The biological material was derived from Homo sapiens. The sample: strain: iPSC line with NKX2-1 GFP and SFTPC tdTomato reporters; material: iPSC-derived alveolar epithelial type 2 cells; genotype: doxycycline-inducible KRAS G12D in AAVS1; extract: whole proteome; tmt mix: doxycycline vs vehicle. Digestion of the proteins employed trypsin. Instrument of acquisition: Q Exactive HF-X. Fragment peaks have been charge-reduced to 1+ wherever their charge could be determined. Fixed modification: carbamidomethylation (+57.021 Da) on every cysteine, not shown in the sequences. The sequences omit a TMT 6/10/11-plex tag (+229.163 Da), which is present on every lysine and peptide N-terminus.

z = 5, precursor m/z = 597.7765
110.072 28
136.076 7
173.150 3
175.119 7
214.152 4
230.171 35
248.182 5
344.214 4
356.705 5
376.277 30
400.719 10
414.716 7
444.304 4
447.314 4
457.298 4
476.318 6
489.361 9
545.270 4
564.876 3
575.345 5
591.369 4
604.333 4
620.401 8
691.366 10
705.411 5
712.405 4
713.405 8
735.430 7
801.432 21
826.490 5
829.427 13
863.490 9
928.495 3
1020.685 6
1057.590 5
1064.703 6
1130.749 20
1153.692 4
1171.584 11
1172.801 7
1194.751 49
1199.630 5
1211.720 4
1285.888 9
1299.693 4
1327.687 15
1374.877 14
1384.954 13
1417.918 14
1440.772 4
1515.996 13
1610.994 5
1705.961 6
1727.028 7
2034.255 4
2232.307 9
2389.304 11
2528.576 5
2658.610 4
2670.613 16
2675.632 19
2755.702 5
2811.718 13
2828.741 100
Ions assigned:
y1: 376.277
y5: 1020.685
y9: 1374.877
y14: 2034.255
y16: 2528.576
b1: 344.214
b2: 457.298
b5: 1064.703
b9: 1610.994
imm(H): 110.072
imm(Y): 136.076
whole tag: 230.171
Best candidate: NLHKLLYNRPGTVSSLKK [highly likely, 90%]
Elemental formula: C125[13C]16H238N32[15N]4O33 | Monoisotopic mass: 2983.8470 Da | Precursor error: -0.3 ppm | Cleavages seen: 7 of 17 | Protein match: Protein DEK (DEK, P35659) | Taxon: Homo sapiens | Order not shown by the fragments: H3-K4, L6-R9, P10-V13, S14-K17